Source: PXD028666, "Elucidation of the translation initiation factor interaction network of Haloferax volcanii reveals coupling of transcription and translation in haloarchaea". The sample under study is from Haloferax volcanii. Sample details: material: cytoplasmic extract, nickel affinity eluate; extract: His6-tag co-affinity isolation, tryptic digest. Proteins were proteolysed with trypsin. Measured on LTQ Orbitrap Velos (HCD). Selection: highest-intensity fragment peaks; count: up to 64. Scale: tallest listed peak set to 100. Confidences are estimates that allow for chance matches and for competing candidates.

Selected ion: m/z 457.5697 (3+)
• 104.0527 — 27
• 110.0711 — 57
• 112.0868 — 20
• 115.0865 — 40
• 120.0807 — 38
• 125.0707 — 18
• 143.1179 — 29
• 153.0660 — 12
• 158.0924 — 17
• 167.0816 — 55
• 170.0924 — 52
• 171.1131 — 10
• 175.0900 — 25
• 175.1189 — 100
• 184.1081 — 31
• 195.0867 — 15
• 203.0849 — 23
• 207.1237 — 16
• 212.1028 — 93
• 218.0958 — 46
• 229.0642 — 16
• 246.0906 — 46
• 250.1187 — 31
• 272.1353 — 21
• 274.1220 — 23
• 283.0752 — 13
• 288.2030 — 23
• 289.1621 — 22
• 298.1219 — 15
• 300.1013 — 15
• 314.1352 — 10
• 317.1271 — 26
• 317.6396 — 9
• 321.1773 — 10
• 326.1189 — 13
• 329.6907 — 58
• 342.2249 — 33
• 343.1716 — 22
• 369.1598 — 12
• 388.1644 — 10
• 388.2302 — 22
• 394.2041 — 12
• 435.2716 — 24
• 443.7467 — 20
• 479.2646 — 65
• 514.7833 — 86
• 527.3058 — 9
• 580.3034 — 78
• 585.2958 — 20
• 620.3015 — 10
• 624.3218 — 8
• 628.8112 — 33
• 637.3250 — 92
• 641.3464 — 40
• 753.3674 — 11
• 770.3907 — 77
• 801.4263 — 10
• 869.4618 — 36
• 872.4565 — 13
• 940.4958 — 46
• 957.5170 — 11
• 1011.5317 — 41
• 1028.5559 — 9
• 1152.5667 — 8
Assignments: 175.1189 [y1 +R], 289.1621 [y2 +N], 388.2302 [y3 +V], 329.6907 [y5(2+) +NR], 443.7467 [y7(2+) +VE], 957.5170 [y8 +A], 479.2646 [y8(2+)], 1028.5559 [y9 +A], 514.7833 [y9(2+)], 580.3034 [y10(2+) +M], 637.3250 [y11(2+) +N], 212.1028 [b2 +PN], 158.0924 [y1-NH3], 272.1353 [y2-NH3], 527.3058 [y4-NH3], 641.3464 [y5-NH3], 321.1773 [y5-NH3(2+)], 770.3907 [y6-NH3], 869.4618 [y7-NH3], 940.4958 [y8-NH3], 1011.5317 [y9-NH3], 628.8112 [y11-NH3(2+)], 326.1189 [b3-NH3], 184.1081 [a2], 143.1179 [int AV-CO], 171.1131 [int AV], 175.0900 [int MA-CO], 203.0849 [int MA], 218.0958 [int NM-CO], 246.0906 [int NM], 274.1220 [int MAA], 317.1271 [int NMA], 388.1644 [int NMAA], 104.0527 [imm(M)], 112.0868 [imm(R-NH3)]
Sequence: PNMAAVENRVNR [near certain]
Modified residues: none
Molecular formula: C55H95N21O18S
Matched intensity: 68%
Backbone bonds with an ion: 9 of 11
Organism: Haloferax volcanii
Stretches of unproven order: V6-E7, N8-R9